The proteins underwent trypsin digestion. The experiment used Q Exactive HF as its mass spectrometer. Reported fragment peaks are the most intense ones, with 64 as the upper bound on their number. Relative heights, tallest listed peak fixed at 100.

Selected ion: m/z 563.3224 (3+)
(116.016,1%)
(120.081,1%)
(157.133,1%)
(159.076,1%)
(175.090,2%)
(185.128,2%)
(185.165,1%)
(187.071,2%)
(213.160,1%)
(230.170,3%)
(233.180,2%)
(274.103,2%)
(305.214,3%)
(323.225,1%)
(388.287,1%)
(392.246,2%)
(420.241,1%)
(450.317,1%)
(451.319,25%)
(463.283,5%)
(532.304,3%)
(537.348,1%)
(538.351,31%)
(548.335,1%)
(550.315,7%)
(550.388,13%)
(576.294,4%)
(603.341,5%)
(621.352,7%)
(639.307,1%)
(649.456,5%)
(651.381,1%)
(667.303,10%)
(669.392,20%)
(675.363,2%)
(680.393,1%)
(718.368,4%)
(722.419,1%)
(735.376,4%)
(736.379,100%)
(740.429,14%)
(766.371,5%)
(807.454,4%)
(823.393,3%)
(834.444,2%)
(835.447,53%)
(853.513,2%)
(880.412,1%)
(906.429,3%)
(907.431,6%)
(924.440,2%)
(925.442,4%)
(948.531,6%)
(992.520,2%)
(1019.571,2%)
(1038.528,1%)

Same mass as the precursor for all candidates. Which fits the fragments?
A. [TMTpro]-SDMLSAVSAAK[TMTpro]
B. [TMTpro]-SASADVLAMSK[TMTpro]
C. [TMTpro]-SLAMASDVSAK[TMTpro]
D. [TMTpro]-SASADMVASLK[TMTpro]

B, sequence [TMTpro]-SASADVLAMSK[TMTpro]. Matches (b and y ions) = 2 for A, 13 for B, 2 for C and 6 for D.

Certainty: high
Peaks accounted for:
| m/z | ion |
|---|---|
| 736.379 | b(5) |
| 835.447 | b(6) |
| 538.351 | y(2) |
| 451.319 | y(1) |
| 669.392 | y(3) |
| 740.429 | y(4) |
| 621.352 | b(4) |
| 550.315 | b(3) |
| 948.531 | b(7) |
| 463.283 | b(2) |
| 603.341 | b(4)-H2O |
| 718.368 | b(5)-H2O |
| 807.454 | a(6) |
| 305.214 | whole tag |
| 532.304 | b(3)-H2O |
| 187.071 | internal-AD |
| 853.513 | y(5) |
| 274.103 | internal-SAD |
| 392.246 | b(1) |
| 1019.571 | b(8) |
| 185.128 | internal-LA |
| 651.381 | y(3)-H2O |
| 213.160 | internal-VL |
| 185.165 | internal-VL-CO |
| 722.419 | y(4)-H2O |
| 159.076 | internal-AS |
| 157.133 | internal-LA-CO |